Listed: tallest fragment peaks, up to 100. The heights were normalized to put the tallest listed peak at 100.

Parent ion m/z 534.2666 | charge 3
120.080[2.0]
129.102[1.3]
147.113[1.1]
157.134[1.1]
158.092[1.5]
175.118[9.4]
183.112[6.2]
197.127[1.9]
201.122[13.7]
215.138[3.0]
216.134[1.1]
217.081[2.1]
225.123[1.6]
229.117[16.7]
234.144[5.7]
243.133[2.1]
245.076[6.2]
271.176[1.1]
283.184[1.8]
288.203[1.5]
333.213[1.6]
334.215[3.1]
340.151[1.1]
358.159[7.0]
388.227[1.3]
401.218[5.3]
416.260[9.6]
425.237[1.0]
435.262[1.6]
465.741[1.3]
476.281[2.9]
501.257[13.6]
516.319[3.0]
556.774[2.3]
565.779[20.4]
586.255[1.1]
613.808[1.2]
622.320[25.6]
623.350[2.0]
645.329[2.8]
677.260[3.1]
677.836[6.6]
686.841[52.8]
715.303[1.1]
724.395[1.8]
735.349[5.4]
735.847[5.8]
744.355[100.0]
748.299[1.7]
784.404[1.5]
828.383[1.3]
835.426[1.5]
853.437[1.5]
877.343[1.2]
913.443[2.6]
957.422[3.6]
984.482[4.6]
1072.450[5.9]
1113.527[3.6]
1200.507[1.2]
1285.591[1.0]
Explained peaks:
158.092  y1-NH3+
175.118  y1+
201.122  a2+
215.138  internal EL-CO
217.081  internal DE-CO
225.123  internal EL-H2O
229.117  b2+
243.133  internal EL
245.076  internal DE
271.176  y2-NH3+
288.203  y2+
340.151  b3-H2O+
358.159  b3+
401.218  y6++
416.260  y3+
465.741  y7++
501.257  y8++
556.774  y9-H2O++
565.779  y9++
613.808  y10-NH3++
622.320  y10++
645.329  y5+
677.836  y11-H2O++
686.841  y11++
735.349  y12-H2O++
735.847  y12-NH3++
744.355  y12++
784.404  y6-NH3+
913.443  y7-NH3+
984.482  y8-NH3+
1113.527  y9-NH3+
Top candidate: IDELEAERNDQLR 99%
Mods: none | Formula: C65H109N21O26 | Precursor error: -4.5 ppm | Explained intensity: 84% | Bond coverage: 11 of 12 | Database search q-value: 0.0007 | Protein: Chromosome segregation protein SMC (NVIE_003250, A0A060HLQ4) | Location: 203-215 | Protein's organism: Nitrososphaera viennensis | Observed mass: 1599.778 Da | Order not fixed by the main ion series: N9-D10

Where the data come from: Organism of origin: Nitrososphaera viennensis EN76. The proteins were cleaved with trypsin. Measured on Q Exactive HF (HCD).